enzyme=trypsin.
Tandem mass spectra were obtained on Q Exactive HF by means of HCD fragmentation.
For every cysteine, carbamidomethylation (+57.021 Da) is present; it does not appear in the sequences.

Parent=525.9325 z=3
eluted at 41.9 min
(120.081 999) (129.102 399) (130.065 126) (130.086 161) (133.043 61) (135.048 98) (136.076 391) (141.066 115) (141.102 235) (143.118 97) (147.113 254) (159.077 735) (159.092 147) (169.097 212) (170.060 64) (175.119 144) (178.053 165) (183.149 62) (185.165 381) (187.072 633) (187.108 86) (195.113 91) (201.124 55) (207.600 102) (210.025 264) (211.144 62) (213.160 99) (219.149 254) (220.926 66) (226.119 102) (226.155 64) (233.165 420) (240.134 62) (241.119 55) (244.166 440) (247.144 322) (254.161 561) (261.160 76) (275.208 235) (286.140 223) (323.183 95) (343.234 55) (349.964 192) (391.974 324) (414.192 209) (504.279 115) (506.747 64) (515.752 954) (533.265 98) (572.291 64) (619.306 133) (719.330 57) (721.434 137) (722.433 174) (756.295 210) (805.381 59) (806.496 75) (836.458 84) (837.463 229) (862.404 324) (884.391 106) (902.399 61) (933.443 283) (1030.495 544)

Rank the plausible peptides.
DAVFIPAGWDNDKK (99%)

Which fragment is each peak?
- 120.081: imm(F)
- 129.102: y1-H2O
- 130.086: y1-NH3
- 141.102: internal PA-CO
- 147.113: y1
- 159.077: a2
- 159.092: imm(W)
- 169.097: internal PA
- 183.149: internal IP-CO
- 187.072: b2
- 187.108: y3-NH3++
- 211.144: internal IP
- 219.149: internal VF-CO
- 226.119: internal PAG
- 233.165: internal FI-CO
- 247.144: internal VF
- 261.160: internal FI
- 275.208: y2
- 286.140: b3
- 504.279: y4
- 506.747: y9-H2O++
- 515.752: y9++
- 572.291: y10++
- 619.306: y5
- 805.381: y6
- 862.404: y7
- 933.443: y8
- 1030.495: y9

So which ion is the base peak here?
m/z 120.081 is assigned as imm(F), that is, the immonium ion of phenylalanine.

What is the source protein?
Cytoplasmic dynein 1 light intermediate chain 1 (DYNC1LI1, Q9Y6G9), residues 319 to 332.

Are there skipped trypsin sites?
The count is 1, after K13.